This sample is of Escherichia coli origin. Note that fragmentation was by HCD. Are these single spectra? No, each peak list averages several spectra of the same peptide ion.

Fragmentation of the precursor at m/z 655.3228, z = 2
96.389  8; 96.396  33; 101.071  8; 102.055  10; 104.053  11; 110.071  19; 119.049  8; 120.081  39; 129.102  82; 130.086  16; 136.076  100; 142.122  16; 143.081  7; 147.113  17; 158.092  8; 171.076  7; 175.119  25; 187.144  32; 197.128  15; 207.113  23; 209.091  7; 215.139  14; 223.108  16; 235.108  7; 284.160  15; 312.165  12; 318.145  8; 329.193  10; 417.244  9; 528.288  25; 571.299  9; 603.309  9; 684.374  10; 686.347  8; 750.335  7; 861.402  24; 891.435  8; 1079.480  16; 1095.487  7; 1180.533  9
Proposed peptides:
  ITSFGNSADQAAK 90%
Mods: none
Chemical formula: C55H88N16O21
Matched intensity: 39%
Cleavages seen: 5 of 12
Order taken from the database: I1-T2, S3-F4, G5-S7, A8-D9, Q10-A12
Labelled peaks:
129.102 y1-H2O
120.081 immonium F
187.144 a2
861.402 y9
147.113 y1
130.086 y1-NH3
284.160 b3-H2O
197.128 b2-H2O
215.139 b2
603.309 y6
417.244 y4
101.071 immonium Q